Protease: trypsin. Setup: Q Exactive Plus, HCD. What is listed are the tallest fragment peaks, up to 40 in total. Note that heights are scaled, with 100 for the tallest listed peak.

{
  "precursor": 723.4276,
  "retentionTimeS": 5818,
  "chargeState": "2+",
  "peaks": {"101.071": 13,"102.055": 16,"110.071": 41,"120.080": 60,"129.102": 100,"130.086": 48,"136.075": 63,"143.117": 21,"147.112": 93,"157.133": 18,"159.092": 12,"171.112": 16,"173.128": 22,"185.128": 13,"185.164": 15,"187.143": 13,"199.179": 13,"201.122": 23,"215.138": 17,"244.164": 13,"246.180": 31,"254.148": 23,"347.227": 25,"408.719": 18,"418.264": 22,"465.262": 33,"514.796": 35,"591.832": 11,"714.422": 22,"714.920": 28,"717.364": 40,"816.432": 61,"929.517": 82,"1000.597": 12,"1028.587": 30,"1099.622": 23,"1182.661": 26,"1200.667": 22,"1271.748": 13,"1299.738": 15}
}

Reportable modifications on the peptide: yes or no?
The answer is no.

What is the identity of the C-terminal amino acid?
Lysine, written K.

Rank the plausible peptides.
RFAGIGDVIVATVK
Estimated confidence: high, 99%

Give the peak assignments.
129.10 -> y1-H2O, 147.11 -> y1, 929.52 -> b9, 816.43 -> b8, 120.08 -> immonium F, 130.09 -> y1-NH3, 717.36 -> b7, 514.80 -> b10^2, 465.26 -> b9^2, 246.18 -> y2, 1028.59 -> b10, 714.92 -> parent-H2O^2 iso1, 1182.66 -> b12-H2O, 347.23 -> y3, 201.12 -> internal-TV, 1099.62 -> b11, 173.13 -> internal-TV-CO, 714.42 -> parent-H2O^2, 1200.67 -> b12, 418.26 -> y4, 143.12 -> internal-GI-CO, 408.72 -> b8^2, 171.11 -> internal-GI, 1299.74 -> b13, 1271.75 -> a13, 591.83 -> b12-H2O^2

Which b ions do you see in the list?
b7, b8, b9, b10, b11, b12 and b13.

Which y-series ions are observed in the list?
y1, y2, y3 and y4.

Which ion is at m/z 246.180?
At m/z 246.180 the ion is y2, which denotes the last 2 residues (VK), charge 1+.

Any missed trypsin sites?
The missed-cleavage count is 1, with no cut after R1.